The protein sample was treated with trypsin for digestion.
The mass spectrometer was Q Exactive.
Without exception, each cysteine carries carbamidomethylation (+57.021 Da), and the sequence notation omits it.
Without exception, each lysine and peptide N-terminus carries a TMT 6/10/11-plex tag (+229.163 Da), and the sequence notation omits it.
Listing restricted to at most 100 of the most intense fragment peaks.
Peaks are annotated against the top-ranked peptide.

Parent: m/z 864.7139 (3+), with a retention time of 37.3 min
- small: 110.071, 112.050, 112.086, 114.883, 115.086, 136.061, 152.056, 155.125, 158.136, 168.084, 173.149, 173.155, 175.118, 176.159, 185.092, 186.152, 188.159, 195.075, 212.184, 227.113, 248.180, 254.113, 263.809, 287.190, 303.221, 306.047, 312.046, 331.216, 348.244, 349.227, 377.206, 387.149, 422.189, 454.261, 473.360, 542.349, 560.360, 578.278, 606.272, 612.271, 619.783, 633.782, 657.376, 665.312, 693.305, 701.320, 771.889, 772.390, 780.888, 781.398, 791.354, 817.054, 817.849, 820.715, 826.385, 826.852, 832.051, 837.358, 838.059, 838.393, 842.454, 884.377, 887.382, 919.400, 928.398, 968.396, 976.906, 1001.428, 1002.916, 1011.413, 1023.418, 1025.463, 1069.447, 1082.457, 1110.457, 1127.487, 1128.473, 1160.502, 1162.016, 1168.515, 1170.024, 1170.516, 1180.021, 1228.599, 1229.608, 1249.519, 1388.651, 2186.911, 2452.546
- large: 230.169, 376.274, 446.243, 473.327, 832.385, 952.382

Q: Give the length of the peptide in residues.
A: The peptide has 20 residues.

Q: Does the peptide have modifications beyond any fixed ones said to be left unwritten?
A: Yes, record phosphorylation on S18.

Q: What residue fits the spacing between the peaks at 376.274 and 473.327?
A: The gap is 97.053, which matches proline (P), residue mass 97.053.

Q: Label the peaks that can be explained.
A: 112.09 (immonium R-NH3), 185.09 (internal PS), 230.17 (whole tag), 303.22 (a1+), 331.22 (b1+), 376.27 (y1+), 387.15 (internal PSSD), 446.24 (b2+), 473.33 (y2+), 542.35 (y3-H3PO4+), 578.28 (a3+), 606.27 (b3+), 633.78 (b10++), 657.38 (y4-H3PO4+), 665.31 (a4+), 693.31 (b4+), 771.89 (y13-H3PO4++), 817.85 (b14-H2O++), 826.39 (y5+), 826.85 (b14++), 832.05 (precursor-H3PO4+++), 832.39 (precursor-H3PO4+++ M+1), 837.36 (b6+), 842.45 (y6-H3PO4+), 919.40 (b16++), 952.38 (b7+), 968.40 (b17-NH3++), 976.91 (b17++), 1011.41 (b18-H3PO4++), 1023.42 (b8+), 1082.46 (a9+), 1110.46 (b9+), 1228.60 (y10-H3PO4+), 1229.61 (y10-H3PO4+ M+1), 1249.52 (b10-NH3+)

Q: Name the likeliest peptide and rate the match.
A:
- TDCSSGDASRPSSDNADS(ph)PK (99%)

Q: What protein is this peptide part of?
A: Rho guanine nucleotide exchange factor 12 (ARHGEF12, Q9NZN5), residues 292 to 311.

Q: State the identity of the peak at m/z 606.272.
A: The ion b3+ gives the peak at m/z 606.272; it corresponds to the first 3 residues (TDC), charge 1+.